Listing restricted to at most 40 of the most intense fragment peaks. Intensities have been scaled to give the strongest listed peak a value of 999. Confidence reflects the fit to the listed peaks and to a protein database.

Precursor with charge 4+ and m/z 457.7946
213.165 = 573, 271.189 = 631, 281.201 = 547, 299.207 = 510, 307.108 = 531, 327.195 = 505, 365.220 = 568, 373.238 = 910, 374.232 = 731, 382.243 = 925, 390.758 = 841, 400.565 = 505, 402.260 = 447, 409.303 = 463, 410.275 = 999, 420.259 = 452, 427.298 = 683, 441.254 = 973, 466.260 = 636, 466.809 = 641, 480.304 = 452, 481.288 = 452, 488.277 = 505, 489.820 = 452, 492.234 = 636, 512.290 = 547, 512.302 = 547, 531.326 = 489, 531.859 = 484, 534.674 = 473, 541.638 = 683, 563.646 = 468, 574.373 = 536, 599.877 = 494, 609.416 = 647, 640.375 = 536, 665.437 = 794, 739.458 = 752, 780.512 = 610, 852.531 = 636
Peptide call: KGKLPKQPVIVKAKFF [90%]
Chemical formula: C90H150N22O18 | Error: -0.3 ppm | Bond coverage: 7 of 15 | Order taken from the database: K1-L4, P5-Q7, P8-V9, K14-F16
Matched peaks:
410.28	b4-NH3
441.25	y3
382.24	b7-NH3++
390.76	b7++
739.46	y6
427.30	b4
852.53	y7
780.51	b7
512.29	y4
640.38	y5
299.21	internal GKL
480.30	b9-NH3++

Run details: The biological material was derived from Mus musculus. Sample details: material: kidney; extract: endogenous peptide extract. The experiment did not involve protease digestion of the sample. Note that the instrument was timsTOF HT.